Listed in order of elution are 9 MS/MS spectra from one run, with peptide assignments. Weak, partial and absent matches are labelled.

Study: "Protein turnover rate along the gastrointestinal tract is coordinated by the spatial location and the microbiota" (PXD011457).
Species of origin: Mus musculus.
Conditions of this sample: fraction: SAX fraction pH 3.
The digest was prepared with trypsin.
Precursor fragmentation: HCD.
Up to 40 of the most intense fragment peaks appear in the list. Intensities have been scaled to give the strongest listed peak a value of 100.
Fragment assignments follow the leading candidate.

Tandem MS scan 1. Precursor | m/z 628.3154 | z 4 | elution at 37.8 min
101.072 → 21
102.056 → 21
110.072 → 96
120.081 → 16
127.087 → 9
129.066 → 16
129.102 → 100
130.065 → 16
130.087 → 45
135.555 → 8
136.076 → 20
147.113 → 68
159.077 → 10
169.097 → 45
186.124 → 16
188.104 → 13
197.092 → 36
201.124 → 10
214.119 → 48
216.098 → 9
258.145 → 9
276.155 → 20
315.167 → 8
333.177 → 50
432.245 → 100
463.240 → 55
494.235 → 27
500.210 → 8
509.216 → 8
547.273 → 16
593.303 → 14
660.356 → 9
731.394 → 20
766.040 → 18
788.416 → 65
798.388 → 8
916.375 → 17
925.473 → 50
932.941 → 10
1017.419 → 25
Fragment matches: 147.11 y1 +K | 276.16 y2 +E | 333.18 y3 +G | 432.25 y4 +V | 547.27 y5 +D | 660.36 y6 +L | 731.39 y7 +A | 788.42 y8 +G | 925.47 y9 +H | 463.24 y9++ | 766.04 y21+++ | 214.12 b2 +VN | 315.17 b3 +T | 129.10 y1-H2O | 130.09 y1-NH3 | 258.15 y2-H2O | 197.09 b2-NH3 | 186.12 a2 | 129.07 int(GA) | 159.08 int(TG) | 188.10 int(NT-CO) | 216.10 int(NT) | 101.07 imm(Q) | 102.06 imm(E) | 110.07 imm(H)
ID: VNTGTEDRQNDILQHGALDVGEK with an M+1 precursor
Probability: 98%
Modifications: none
Protein: Alpha-1,3-mannosyl-glycoprotein 4-beta-N-acetylglucosaminyltransferase C (Mgat4c, Q9D306)

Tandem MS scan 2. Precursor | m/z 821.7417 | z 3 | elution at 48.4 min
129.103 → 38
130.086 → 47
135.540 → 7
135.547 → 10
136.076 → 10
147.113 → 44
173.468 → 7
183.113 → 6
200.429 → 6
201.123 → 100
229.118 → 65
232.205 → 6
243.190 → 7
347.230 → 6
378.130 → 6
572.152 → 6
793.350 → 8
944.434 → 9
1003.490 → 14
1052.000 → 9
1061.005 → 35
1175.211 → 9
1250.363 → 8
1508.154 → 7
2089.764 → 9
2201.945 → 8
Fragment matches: 147.11 y1 +K | 1003.49 y18++ | 1061.01 y19++ +D | 229.12 b2 +DI | 129.10 y1-H2O | 130.09 y1-NH3 | 1052.00 y19-H2O++ | 201.12 a2
ID: DIIDELVTSGHKIMTTSSEEEK with an M+1 precursor
Probability: 60%

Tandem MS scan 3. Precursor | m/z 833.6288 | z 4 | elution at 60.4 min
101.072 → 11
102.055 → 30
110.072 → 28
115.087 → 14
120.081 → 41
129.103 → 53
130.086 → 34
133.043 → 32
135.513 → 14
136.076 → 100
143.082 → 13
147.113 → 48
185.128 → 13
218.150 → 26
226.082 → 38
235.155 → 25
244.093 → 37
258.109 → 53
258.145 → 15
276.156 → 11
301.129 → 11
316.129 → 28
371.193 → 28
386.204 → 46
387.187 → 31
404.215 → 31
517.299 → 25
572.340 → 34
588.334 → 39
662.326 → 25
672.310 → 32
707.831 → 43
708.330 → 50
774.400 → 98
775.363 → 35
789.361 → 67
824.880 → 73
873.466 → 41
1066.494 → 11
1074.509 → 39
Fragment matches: 147.11 y1 +K | 276.16 y2 +E | 404.22 y3 +Q | 517.30 y4 +I | 588.33 y5 +A | 774.40 y7 +GE | 873.47 y8 +V | 143.08 b2 +AA | 371.19 b4 +ID | 672.31 b12++ | 707.83 b13++ +A | 789.36 b14++ +Y | 824.88 b15++ +A | 129.10 y1-H2O | 130.09 y1-NH3 | 258.15 y2-H2O | 386.20 y3-H2O | 387.19 y3-NH3 | 115.09 a2 | 185.13 int(AI) | 226.08 int(NE-H2O) | 244.09 int(NE) | 258.11 int(QE) | 101.07 imm(Q) | 102.06 imm(E) | 110.07 imm(H) | 133.04 imm(C(cam)) | 136.08 imm(Y) | 708.33 b13++ M+1
ID: AAIDAGYRHIDC(cam)AYAYC(cam)NENEVGEAIQEK with an M+1 precursor
Probability: 95%
Modifications: carbamidomethylation on C12 and carbamidomethylation on C17
Protein: Aldose reductase-related protein 2 (Akr1b8, P45377)

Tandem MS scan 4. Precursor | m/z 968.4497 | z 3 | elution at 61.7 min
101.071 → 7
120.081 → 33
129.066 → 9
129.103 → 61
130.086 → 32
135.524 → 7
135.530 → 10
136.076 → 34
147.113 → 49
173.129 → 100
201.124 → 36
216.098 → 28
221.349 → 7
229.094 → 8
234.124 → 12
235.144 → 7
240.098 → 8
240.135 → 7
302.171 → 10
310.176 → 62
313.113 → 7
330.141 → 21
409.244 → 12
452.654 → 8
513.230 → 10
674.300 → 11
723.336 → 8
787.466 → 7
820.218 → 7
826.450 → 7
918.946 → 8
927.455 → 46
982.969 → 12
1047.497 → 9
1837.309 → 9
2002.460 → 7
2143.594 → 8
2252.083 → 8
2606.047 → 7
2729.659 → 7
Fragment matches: 147.11 y1 +K | 310.18 y2 +Y | 409.24 y3 +V | 826.45 y8 | 927.46 y19++ | 201.12 b2 +SI | 302.17 b3 +T | 129.10 y1-H2O | 130.09 y1-NH3 | 918.95 y19-NH3++ | 982.97 y20-NH3++ | 1047.50 y21-NH3++ | 513.23 b5-H2O | 173.13 a2 | 129.07 int(AG) | 216.10 int(SAG) | 229.09 int(GGN) | 101.07 imm(Q) | 120.08 imm(F) | 136.08 imm(Y)
ID: SITN(deam)NFDEQPASAGGNRMGEGGFGVVYK
Probability: 35%
Lower-ranked matches: SITNN(deam)FDEQPASAGGNRMGEGGFGVVYK - 25%; SITNNFDEQPASAGGNRMGEGGFGVVYK with an M+1 precursor - 20%; SITNNFDEQ(deam)PASAGGNRMGEGGFGVVYK - 10%
The extra dalton could be deamidation or an isotope peak.
Protein: Interleukin-1 receptor-associated kinase 4 (Irak4, Q8R4K2)

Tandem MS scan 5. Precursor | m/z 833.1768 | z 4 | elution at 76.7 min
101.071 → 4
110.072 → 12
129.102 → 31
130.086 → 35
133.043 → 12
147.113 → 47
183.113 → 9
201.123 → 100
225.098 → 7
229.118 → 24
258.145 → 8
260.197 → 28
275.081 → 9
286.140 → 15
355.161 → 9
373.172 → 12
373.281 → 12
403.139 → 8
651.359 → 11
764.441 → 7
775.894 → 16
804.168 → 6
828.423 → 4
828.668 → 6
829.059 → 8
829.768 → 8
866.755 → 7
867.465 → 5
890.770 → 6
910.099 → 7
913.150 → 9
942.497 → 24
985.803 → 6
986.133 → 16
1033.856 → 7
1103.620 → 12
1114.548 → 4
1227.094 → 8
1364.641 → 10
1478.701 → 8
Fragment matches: 147.11 y1 +K | 260.20 y2 +L | 373.28 y3 +L | 829.77 y22+++ | 867.47 y23+++ +L | 913.15 y24+++ +H | 1033.86 y28+++ | 229.12 b2 +DL | 286.14 b3 +G | 373.17 b4 +S | 985.80 b27+++ | 129.10 y1-H2O | 130.09 y1-NH3 | 355.16 b4-H2O | 201.12 a2 | 258.15 a3 | 828.42 precursor-NH3++++ | 225.10 int(SH) | 101.07 imm(Q) | 110.07 imm(H) | 828.67 precursor-NH3++++ M+1 | 986.13 b27+++ M+1
ID: DLGSMSHLTGYETDRQRHNTALLAATDLLK with an M+2 precursor
Probability: 90%
Modifications: none
Protein: Ubiquinone biosynthesis monooxygenase COQ6, mitochondrial (Coq6, Q8R1S0)

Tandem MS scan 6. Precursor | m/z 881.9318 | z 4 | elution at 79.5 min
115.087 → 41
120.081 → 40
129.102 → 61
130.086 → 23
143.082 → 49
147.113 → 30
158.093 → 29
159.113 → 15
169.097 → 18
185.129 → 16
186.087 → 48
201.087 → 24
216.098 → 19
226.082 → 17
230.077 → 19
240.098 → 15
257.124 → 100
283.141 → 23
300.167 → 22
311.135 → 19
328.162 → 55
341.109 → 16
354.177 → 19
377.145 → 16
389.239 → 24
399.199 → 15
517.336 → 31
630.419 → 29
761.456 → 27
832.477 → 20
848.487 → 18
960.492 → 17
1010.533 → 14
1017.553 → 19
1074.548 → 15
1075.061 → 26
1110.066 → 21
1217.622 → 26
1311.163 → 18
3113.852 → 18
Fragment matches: 147.11 y1 +K | 389.24 y3 +LE | 517.34 y4 +K | 630.42 y5 +I | 832.48 y7 +SD | 1017.55 y9 +NA | 960.49 y17++ | 1074.55 y19++ +EV | 1110.07 y20++ +A | 1217.62 y22++ +SQ | 143.08 b2 +AA | 257.12 b3 +N | 328.16 b4 +A | 399.20 b5 +A | 129.10 y1-H2O | 130.09 y1-NH3 | 240.10 b3-NH3 | 311.14 b4-NH3 | 115.09 a2 | 300.17 a4 | 158.09 int(AN-CO) | 186.09 int(AN) | 201.09 int(AE) | 216.10 int(SQ) | 230.08 int(ND) | 377.15 int(NDF) | 120.08 imm(F)
ID: AANAAENDFSVSQAEVSSRQAMLENASDIKLEK with an M+1 precursor
Probability: 90%
Modifications: none
Protein: ATP-binding cassette sub-family F member 1 (Abcf1, Q6P542)

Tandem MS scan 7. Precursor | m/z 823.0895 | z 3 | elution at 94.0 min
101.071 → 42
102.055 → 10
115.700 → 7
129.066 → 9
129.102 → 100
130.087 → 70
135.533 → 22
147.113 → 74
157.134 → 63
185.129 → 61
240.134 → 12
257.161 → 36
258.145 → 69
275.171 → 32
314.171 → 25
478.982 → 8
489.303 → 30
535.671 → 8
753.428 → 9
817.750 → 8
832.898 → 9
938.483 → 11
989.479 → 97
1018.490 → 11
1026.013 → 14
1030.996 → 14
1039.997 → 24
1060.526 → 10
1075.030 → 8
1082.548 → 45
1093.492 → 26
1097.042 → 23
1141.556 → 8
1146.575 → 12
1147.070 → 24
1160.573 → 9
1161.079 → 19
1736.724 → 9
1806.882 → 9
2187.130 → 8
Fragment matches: 147.11 y1 +K | 275.17 y2 +Q | 489.30 y4 +TL | 185.13 b2 +LA | 314.17 b3 +E | 1093.49 b9 | 989.48 b16++ | 1040.00 b17++ +T | 1160.57 b19++ +LQ | 129.10 y1-H2O | 130.09 y1-NH3 | 257.16 y2-H2O | 258.15 y2-NH3 | 938.48 y15-NH3++ | 1031.00 b17-H2O++ | 157.13 a2 | 101.07 imm(Q) | 102.06 imm(E) | 1161.08 b19++ M+1
ID: LAEMETFRDILC(cam)RQVDTLQK with an M+1 precursor
Probability: 90%
Modifications: carbamidomethylation on C12
Protein: Ceramide transfer protein (Cert1, Q9EQG9)

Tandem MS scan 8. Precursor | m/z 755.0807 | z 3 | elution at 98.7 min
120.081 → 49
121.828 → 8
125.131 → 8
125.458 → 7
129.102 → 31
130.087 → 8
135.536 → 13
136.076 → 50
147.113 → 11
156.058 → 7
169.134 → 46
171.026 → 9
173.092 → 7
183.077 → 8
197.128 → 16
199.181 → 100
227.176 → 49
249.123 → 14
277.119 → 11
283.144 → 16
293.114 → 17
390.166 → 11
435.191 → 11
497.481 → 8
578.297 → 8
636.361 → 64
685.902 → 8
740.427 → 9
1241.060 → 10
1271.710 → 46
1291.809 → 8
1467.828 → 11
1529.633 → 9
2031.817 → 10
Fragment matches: 147.11 y1 +K | 1271.71 y11 | 636.36 y11++ | 685.90 y12++ +V | 1467.83 y13 +P | 227.18 b2 +LI | 129.10 y1-H2O | 130.09 y1-NH3 | 199.18 a2 | 169.13 int(PV-CO) | 197.13 int(PV) | 249.12 int(EF-CO) | 277.12 int(EF) | 293.11 int(YE) | 390.17 int(YEP) | 120.08 imm(F) | 136.08 imm(Y)
ID: LIEFYEPVPAVEMTRQVLK with an M+1 precursor
Probability: 90%
Modifications: none
Protein: NACHT, LRR and PYD domains-containing protein 6 (Nlrp6, Q91WS2)

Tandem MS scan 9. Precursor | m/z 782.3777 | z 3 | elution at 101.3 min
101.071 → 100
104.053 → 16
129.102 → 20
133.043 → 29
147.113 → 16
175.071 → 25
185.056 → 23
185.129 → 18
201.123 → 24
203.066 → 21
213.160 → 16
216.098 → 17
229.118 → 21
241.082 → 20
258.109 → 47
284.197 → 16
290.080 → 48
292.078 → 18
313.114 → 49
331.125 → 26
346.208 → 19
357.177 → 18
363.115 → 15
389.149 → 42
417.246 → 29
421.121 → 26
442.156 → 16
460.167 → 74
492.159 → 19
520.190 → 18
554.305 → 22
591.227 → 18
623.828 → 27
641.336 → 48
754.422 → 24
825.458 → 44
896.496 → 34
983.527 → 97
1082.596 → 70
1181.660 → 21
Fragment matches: 147.11 y1 +K | 346.21 y3 +AQ | 417.25 y4 +A | 554.31 y5 +H | 641.34 y6 +S | 754.42 y7 +I | 825.46 y8 +A | 896.50 y9 +A | 983.53 y10 +S | 1082.60 y11 +V | 1181.66 y12 +V | 203.07 b2 +DS | 331.13 b3 +Q | 460.17 b4 +E | 129.10 y1-H2O | 185.06 b2-H2O | 313.11 b3-H2O | 442.16 b4-H2O | 175.07 a2 | 185.13 int(LA) | 201.12 int(IS) | 213.16 int(VL) | 216.10 int(SQ) | 229.12 int(EV) | 258.11 int(QE) | 284.20 int(VLA) | 290.08 int(C(cam)E) | 292.08 int(MC(cam)) | 357.18 int(QEV) | 363.12 int(AMC(cam)) | 389.15 int(C(cam)EV) | 421.12 int(MC(cam)E) | 492.16 int(AMC(cam)E) | 520.19 int(MC(cam)EV) | 101.07 imm(Q) | 104.05 imm(M) | 133.04 imm(C(cam))
ID: DSQEVLAMC(cam)EVVSAAISHAAQK with an M+1 precursor
Probability: 90%
Modifications: carbamidomethylation on C9
Protein: Rab15 effector protein (Rep15, Q9D7T1)